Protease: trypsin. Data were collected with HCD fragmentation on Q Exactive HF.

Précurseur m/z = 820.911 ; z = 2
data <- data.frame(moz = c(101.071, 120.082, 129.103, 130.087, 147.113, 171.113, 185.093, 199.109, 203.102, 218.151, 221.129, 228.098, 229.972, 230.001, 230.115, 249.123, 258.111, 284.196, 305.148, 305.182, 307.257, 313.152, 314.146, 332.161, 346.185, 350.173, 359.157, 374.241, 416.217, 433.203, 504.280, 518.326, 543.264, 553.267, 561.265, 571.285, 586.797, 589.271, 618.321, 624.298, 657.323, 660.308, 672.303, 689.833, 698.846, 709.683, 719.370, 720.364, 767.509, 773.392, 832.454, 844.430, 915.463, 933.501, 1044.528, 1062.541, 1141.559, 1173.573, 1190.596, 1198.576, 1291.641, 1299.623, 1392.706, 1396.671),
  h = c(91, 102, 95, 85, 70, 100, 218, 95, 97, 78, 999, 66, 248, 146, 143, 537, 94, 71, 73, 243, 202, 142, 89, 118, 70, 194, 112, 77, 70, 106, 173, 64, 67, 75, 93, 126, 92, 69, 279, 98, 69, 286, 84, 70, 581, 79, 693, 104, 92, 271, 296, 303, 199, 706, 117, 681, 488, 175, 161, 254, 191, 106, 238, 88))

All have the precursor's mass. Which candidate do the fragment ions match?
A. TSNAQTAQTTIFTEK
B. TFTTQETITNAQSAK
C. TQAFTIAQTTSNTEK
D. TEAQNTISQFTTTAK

B (TFTTQETITNAQSAK). Per candidate, the matched b and y ions number 1 for A, 14 for B, 2 for C and 2 for D.

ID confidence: 0.99
Assignments: Imm-Q (101.071) | Imm-F (120.082) | y(1)-H2O (129.103) | y(1)-NH3 (130.087) | y(1) (147.113) | TT-H2O internal (185.093) | TT internal (203.102) | y(2) (218.151) | a(2) (221.129) | TQ internal (230.115) | b(2) (249.123) | QE internal (258.111) | y(3) (305.182) | NAQ internal (314.146) | b(3)-H2O (332.161) | b(3) (350.173) | TQE internal (359.157) | y(4)-NH3 (416.217) | b(4)-H2O (433.203) | y(5) (504.280) | b(5)-H2O (561.265) | y(11)-H2O^2 (586.797) | y(6) (618.321) | y(7) (719.370) | y(8) (832.454) | y(9) (933.501) | y(10)-H2O (1044.528) | y(10) (1062.541) | y(11)-NH3 (1173.573) | y(11) (1190.596) | y(12) (1291.641) | y(13) (1392.706)